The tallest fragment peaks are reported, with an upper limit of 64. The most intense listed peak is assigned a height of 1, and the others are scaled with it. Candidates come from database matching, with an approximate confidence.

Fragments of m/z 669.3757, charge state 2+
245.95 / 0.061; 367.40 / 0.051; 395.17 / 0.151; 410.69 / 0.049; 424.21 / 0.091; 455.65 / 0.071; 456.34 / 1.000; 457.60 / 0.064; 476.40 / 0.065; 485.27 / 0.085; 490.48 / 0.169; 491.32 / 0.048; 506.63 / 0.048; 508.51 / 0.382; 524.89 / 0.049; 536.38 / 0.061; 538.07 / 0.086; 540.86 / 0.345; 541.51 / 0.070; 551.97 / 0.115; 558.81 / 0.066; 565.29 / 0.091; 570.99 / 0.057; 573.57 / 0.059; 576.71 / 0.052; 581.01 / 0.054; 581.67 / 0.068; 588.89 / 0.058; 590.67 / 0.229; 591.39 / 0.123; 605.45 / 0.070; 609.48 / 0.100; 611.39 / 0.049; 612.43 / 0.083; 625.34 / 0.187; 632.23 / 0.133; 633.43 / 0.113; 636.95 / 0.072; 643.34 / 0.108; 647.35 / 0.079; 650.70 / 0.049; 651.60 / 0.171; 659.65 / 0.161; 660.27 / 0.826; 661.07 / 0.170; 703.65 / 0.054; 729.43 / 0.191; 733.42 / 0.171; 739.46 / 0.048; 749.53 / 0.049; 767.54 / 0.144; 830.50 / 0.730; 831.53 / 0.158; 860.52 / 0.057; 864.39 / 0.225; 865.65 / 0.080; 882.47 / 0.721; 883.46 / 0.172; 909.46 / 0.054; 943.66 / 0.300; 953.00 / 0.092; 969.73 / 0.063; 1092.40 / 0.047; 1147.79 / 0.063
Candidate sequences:
1. GTVHITSADPLVK, near certain
Elemental formula: C59H100N16O19
Explained intensity: 63%
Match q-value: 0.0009
Source protein: GMC oxidoreductase (M408DRAFT_18400, A0A0C3AQ23)
Residues whose order the peaks leave open: G1-T2, S7-A8, P10-K13
Fragment ions: 395.17 is b_4+ | 456.34 is y_4+ | 508.51 is b_5+ | 540.86 is y_10++ | 590.67 is y_11++ | 591.39 is b_6-H2O+ | 609.48 is b_6+ | 625.34 is y_6-NH3+ | 660.27 is precursor-H2O++ | 729.43 is y_7+ | 739.46 is a_8+ | 749.53 is b_8-H2O+ | 767.54 is b_8+ | 830.50 is y_8+ | 831.53 is y_8+ M+1 | 864.39 is b_9-H2O+ | 882.47 is b_9+ | 883.46 is b_9+ M+1 | 943.66 is y_9+

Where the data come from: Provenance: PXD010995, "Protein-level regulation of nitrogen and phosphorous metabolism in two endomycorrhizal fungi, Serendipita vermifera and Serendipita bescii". The origin of the sample is Serendipita vermifera MAFF 305830. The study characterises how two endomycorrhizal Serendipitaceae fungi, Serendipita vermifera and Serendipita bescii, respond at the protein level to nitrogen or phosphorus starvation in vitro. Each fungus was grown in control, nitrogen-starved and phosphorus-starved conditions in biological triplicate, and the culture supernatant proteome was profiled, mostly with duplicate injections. Experimental condition: method: 2D LC-MS/MS, LTQ Orbitrap. The sample was digested using trypsin. Low-resolution MS/MS; allow 0.5 m/z on fragment masses.